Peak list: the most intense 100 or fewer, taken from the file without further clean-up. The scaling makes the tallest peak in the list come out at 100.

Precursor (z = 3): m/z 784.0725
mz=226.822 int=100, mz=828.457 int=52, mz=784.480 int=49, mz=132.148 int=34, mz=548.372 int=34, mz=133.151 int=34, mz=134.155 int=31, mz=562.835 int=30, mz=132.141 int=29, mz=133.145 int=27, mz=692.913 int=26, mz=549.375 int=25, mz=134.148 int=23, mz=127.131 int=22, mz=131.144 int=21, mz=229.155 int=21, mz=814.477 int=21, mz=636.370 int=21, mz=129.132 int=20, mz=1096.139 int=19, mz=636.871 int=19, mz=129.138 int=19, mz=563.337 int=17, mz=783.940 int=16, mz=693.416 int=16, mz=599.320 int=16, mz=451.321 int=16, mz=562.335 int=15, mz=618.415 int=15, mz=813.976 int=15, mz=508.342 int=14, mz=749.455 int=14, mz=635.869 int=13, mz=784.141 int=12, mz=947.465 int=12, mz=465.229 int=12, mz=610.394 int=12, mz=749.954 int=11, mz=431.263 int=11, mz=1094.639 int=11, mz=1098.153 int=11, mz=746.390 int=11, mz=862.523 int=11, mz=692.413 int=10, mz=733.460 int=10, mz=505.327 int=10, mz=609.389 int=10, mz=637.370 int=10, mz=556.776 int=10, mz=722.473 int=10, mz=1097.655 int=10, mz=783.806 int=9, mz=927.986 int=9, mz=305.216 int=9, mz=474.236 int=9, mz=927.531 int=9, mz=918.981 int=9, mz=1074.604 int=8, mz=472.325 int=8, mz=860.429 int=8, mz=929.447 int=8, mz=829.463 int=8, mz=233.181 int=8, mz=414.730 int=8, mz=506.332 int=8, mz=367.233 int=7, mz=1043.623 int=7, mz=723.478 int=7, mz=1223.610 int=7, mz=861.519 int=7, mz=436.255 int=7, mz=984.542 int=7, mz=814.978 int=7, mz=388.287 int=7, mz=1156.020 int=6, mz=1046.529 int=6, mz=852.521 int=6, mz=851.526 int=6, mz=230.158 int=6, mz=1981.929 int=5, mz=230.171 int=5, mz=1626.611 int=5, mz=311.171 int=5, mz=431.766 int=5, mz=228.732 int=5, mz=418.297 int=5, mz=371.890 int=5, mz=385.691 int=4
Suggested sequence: (tmtpro)-MYFNSVTEFVPGSDLALR
How sure: firm
Runners-up: none
Modified residues: a TMTpro tag on the N-terminus
Calculated monoisotopic mass: 2349.2000 Da
Intensity explained: 33%
Measured neutral mass: 2349.196 Da
Order not shown by the fragments: T7-E8, P11-D14, L15-R18
Fragment assignments: 127.131 [tag reporter]; 129.132 [tag reporter]; 129.138 [tag reporter]; 131.144 [tag reporter]; 132.141 [tag reporter]; 132.148 [tag reporter]; 133.145 [tag reporter]; 133.151 [tag reporter]; 134.148 [tag reporter]; 134.155 [tag reporter]; 305.216 [intact tag]; 414.730 [y8²⁺]; 436.255 [b1]; 472.325 [y4]; 599.320 [b2]; 746.390 [b3]; 828.457 [y8]; 829.463 [y8 13C]; 860.429 [b4]; 927.531 [y9]; 929.447 [b5-H2O]; 947.465 [b5]; 1046.529 [b6]; 1074.604 [y10]

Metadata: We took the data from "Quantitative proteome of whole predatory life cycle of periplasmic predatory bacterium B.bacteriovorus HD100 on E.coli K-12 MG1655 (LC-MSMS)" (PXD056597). The sample was obtained from Bdellovibrio bacteriovorus HD100. Protein cleavage by trypsin. Instrument used: Orbitrap Fusion Lumos.